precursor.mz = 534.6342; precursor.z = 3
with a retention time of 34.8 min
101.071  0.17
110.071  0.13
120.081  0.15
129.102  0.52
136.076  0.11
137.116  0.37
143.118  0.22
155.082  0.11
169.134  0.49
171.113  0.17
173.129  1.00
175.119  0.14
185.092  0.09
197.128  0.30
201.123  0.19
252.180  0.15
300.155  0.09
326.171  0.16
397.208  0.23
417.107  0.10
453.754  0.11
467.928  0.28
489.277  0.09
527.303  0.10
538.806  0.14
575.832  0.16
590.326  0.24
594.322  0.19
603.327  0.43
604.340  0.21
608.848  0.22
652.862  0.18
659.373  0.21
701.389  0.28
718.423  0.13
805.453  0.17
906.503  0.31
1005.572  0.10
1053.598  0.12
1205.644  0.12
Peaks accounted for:
m/z 175.119: y1
m/z 489.277: y4
m/z 590.326: y5
m/z 718.423: y6
m/z 805.453: y7
m/z 906.503: y8
m/z 453.754: y8 2+
m/z 1005.572: y9
m/z 538.806: y10 2+
m/z 1205.644: y11
m/z 603.327: y11 2+
m/z 652.862: y12 2+
m/z 701.389: y13 2+
m/z 467.928: y13 3+
m/z 201.123: b2
m/z 594.322: y11-H2O 2+
m/z 173.129: a2
m/z 143.118: internal AV-CO
m/z 169.134: internal VP-CO
m/z 171.113: internal AV
m/z 197.128: internal VP
m/z 300.155: internal VEA
m/z 326.171: internal PVE
m/z 397.208: internal PVEA
Potential peptides:
  TVPVEAVTSKTSNIR | 99%
PTMs: none
Chemical formula: C68H120N20O24
Error: +1.5 ppm
Cleavages seen: 11 of 14
Protein match: Src substrate cortactin (CTTN, Q14247)
Location: 337-351
Neutral mass: 1600.881 Da
Order not shown by the fragments: T1-V2, S12-I14

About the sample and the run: The sample was sourced from Homo sapiens. Sample conditions: strain: MCF-7; material: cell lysate; method: SILAC, Q Exactive; silac pair: MCF-7 vs MCF-7 control. Digested with trypsin. MS/MS fragmentation: HCD.